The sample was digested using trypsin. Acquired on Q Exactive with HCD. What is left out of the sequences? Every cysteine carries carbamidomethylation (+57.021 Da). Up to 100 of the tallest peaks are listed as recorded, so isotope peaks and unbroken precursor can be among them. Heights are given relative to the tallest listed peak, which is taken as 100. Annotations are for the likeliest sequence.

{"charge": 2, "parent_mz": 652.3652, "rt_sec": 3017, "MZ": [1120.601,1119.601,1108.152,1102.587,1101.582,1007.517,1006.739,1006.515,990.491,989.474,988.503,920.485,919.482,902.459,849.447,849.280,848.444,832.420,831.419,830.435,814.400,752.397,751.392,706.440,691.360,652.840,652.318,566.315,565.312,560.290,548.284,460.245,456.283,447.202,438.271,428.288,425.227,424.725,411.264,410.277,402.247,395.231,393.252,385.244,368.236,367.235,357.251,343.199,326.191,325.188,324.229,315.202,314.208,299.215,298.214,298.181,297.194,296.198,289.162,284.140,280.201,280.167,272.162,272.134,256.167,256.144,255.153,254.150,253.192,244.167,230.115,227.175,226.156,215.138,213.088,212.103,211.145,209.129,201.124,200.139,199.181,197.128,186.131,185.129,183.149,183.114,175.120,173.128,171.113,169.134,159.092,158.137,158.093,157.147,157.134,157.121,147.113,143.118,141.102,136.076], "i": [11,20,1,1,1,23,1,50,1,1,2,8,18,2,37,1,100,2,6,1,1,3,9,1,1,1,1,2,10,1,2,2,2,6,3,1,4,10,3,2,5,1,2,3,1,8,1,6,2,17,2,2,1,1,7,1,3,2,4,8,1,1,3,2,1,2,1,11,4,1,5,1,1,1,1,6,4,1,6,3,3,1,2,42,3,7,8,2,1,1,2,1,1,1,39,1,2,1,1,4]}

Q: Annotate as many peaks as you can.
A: 175.120 y1; 289.162 y2; 402.247 y3; 565.312 y4; 751.392 y5; 848.444 y6; 424.725 y6^2+; 919.482 y7; 460.245 y7^2+; 1006.515 y8; 1119.601 y9; 185.129 b2; 298.214 b3; 385.244 b4; 456.283 b5; 158.093 y1-NH3; 272.134 y2-NH3; 548.284 y4-NH3; 831.419 y6-NH3; 902.459 y7-NH3; 988.503 y8-H2O; 1101.582 y9-H2O; 280.201 b3-H2O; 367.235 b4-H2O; 438.271 b5-H2O; 157.134 a2; 357.251 a4; 428.288 a5; 173.128 LS-CO internal; 183.114 LS-H2O internal; 199.181 LL-CO internal; 201.124 LS internal; 227.175 LL internal; 254.150 LSA-H2O internal; 256.144 PW-CO internal; 272.162 LSA internal; 284.140 PW internal; 296.198 LLS-H2O internal; 314.208 LLS internal; 447.202 PWY internal; 560.290 PWYL internal; 136.076 imm(Y); 159.092 imm(W); 158.137 a2 isotope; 186.131 b2 isotope; 255.153 LSA-H2O internal isotope; 299.215 b3 isotope; 368.236 b4-H2O isotope; 425.227 y6^2+ isotope; 566.315 y4 isotope; 752.397 y5 isotope; 832.420 y6-NH3 isotope; 849.447 y6 isotope; 920.485 y7 isotope; 1007.517 y8 isotope; 1102.587 y9-H2O isotope; 1120.601 y9 isotope

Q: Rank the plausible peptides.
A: {"ALLSAPWYLNR": 0.99}

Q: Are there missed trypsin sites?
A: No.